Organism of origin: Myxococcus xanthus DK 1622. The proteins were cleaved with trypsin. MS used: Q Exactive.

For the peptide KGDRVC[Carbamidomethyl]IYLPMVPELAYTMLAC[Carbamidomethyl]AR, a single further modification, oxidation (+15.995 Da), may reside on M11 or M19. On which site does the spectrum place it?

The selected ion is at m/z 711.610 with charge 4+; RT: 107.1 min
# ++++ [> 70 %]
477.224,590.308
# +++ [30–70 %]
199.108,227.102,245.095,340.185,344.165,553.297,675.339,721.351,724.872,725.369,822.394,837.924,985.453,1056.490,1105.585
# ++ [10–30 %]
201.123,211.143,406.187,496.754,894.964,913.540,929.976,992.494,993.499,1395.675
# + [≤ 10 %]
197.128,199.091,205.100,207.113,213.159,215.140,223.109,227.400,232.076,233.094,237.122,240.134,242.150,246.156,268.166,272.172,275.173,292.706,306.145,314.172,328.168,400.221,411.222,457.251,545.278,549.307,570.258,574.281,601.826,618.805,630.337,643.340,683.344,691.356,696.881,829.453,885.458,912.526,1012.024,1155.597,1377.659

The signal assigned to y6 at 721.351, b12 2+ at 724.872 and y7 at 822.394 is compatible with M11 and not with M19. Site = M11; peptide = KGDRVC[Carbamidomethyl]IYLPM[Oxidation]VPELAYTMLAC[Carbamidomethyl]AR.

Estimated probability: 0.99
Interpreted peaks: 197.128 is int VP, 199.108 is int PE-CO, 205.100 is int TM-CO, 211.143 is int LP, 227.102 is int PE, 232.076 is int AC[Carbamidomethyl], 233.094 is int TM, 245.095 is int PM[Oxidation], 246.156 is y2, 314.172 is int ELA, 340.185 is int PEL, 344.165 is int PM[Oxidation]V, 406.187 is y3, 411.222 is int PELA, 457.251 is b4, 477.224 is y4, 496.754 is b8 2+, 553.297 is b9 2+, 570.258 is int PM[Oxidation]VPE, 590.308 is y5, 601.826 is b10 2+, 675.339 is b11 2+, 683.344 is int PM[Oxidation]VPEL, 721.351 is y6, 724.872 is b12 2+, 725.369 is b12 2+ 13C, 822.394 is y7, 837.924 is b14 2+, 885.458 is b15-H2O 2+, 929.976 is b16 2+, 985.453 is y8, 992.494 is b8, 1056.490 is y9, 1105.585 is b9, 1377.659 is y12-H2O, 1395.675 is y12